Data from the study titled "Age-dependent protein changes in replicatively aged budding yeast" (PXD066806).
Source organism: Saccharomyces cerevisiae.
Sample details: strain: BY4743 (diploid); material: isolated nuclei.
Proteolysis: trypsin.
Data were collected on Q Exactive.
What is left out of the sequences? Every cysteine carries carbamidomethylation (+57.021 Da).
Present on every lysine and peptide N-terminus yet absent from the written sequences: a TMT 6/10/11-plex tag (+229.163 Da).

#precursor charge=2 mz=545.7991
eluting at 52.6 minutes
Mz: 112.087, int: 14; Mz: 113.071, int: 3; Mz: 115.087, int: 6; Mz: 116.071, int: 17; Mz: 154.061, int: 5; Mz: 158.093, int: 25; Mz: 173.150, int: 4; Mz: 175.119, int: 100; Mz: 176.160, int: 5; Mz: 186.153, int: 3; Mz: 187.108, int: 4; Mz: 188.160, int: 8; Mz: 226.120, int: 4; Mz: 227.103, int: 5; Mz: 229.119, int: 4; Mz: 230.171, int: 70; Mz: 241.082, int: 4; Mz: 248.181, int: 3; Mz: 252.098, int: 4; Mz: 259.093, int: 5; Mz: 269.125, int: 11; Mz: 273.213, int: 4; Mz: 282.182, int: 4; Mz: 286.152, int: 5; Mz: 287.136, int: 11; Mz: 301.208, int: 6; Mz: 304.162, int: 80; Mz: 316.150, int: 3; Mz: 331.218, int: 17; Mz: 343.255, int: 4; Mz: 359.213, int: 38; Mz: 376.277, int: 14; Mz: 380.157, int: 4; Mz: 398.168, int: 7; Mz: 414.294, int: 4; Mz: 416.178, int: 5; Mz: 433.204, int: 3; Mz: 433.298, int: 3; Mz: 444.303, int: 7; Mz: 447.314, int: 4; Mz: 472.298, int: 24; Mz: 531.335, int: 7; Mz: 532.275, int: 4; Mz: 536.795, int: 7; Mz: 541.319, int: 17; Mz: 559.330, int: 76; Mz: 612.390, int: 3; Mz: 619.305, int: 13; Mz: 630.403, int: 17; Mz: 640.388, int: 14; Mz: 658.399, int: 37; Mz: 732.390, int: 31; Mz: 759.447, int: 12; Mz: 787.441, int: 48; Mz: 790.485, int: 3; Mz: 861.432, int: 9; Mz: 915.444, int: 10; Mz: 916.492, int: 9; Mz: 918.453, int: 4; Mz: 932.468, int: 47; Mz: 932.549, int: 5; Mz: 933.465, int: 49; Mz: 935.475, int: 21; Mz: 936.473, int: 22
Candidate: ELSVEER, probability 0.99
Modifications: only the fixed ones
Chemical formula: C43[13C]4H80N11[15N]O17
Calculated monoisotopic mass: 1089.5869 Da
Observed mass: 1089.584 Da
Residues the ladder does not order: none
Assigned peaks:
Mz: 112.087, int: 14, label: Imm-R-NH3; Mz: 113.071, int: 3, label: none; Mz: 115.087, int: 6, label: none; Mz: 116.071, int: 17, label: none; Mz: 154.061, int: 5, label: none; Mz: 158.093, int: 25, label: y1-NH3; Mz: 173.150, int: 4, label: none; Mz: 175.119, int: 100, label: y1; Mz: 176.160, int: 5, label: none; Mz: 186.153, int: 3, label: none; Mz: 187.108, int: 4, label: internal-SV; Mz: 188.160, int: 8, label: none; Mz: 226.120, int: 4, label: none; Mz: 227.103, int: 5, label: none; Mz: 229.119, int: 4, label: internal-VE; Mz: 230.171, int: 70, label: tag ion; Mz: 241.082, int: 4, label: internal-EE-H2O; Mz: 248.181, int: 3, label: none; Mz: 252.098, int: 4, label: none; Mz: 259.093, int: 5, label: internal-EE; Mz: 269.125, int: 11, label: none; Mz: 273.213, int: 4, label: none; Mz: 282.182, int: 4, label: none; Mz: 286.152, int: 5, label: y2-H2O; Mz: 287.136, int: 11, label: y2-NH3; Mz: 301.208, int: 6, label: none; Mz: 304.162, int: 80, label: y2; Mz: 316.150, int: 3, label: internal-SVE; Mz: 331.218, int: 17, label: a1; Mz: 343.255, int: 4, label: none; Mz: 359.213, int: 38, label: b1; Mz: 376.277, int: 14, label: none; Mz: 380.157, int: 4, label: none; Mz: 398.168, int: 7, label: none; Mz: 414.294, int: 4, label: none; Mz: 416.178, int: 5, label: y3-NH3; Mz: 433.204, int: 3, label: y3; Mz: 433.298, int: 3, label: none; Mz: 444.303, int: 7, label: a2; Mz: 447.314, int: 4, label: none; Mz: 472.298, int: 24, label: b2; Mz: 531.335, int: 7, label: a3; Mz: 532.275, int: 4, label: y4; Mz: 536.795, int: 7, label: p-H2O++; Mz: 541.319, int: 17, label: b3-H2O; Mz: 559.330, int: 76, label: b3; Mz: 612.390, int: 3, label: none; Mz: 619.305, int: 13, label: y5; Mz: 630.403, int: 17, label: a4; Mz: 640.388, int: 14, label: b4-H2O; Mz: 658.399, int: 37, label: b4; Mz: 732.390, int: 31, label: y6; Mz: 759.447, int: 12, label: a5; Mz: 787.441, int: 48, label: b5; Mz: 790.485, int: 3, label: none; Mz: 861.432, int: 9, label: none; Mz: 915.444, int: 10, label: none; Mz: 916.492, int: 9, label: b6; Mz: 918.453, int: 4, label: none; Mz: 932.468, int: 47, label: none; Mz: 932.549, int: 5, label: none; Mz: 933.465, int: 49, label: none; Mz: 935.475, int: 21, label: none; Mz: 936.473, int: 22, label: none